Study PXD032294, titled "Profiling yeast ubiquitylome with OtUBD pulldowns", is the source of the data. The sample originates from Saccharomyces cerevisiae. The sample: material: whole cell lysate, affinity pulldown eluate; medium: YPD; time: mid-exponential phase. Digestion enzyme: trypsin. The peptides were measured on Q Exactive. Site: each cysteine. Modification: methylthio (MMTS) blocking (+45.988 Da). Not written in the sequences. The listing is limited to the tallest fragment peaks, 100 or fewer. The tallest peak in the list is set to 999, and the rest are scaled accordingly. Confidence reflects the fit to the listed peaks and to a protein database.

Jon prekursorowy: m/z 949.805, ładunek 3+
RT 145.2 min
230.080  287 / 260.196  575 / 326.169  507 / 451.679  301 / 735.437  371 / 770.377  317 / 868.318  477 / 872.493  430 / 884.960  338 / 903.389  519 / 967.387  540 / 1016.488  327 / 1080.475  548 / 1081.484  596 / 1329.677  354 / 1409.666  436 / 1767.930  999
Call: YM(ox)HSADFVLPVEIDDQVHNVYVIK [highly likely, 90%]
Calculated mass: 2846.3949 Da | Matched intensity: 75% | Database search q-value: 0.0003 | From protein: Probable phosphatase PSR2 (PSR2, Q07949) | Location: 245-268 | Protein's organism: Saccharomyces cerevisiae | Order taken from the database: Y1-F7, P10-I13, D14-V17, N19-V22, I23-K24
Assigned peaks: y2 at 260.196, int PVE at 326.169, y6 at 735.437, b7 at 868.318, y7 at 872.493, b8-CH4SO at 903.389, b8 at 967.387, b9 at 1080.475, b9 isotope at 1081.484, y11 at 1329.677, y15 at 1767.930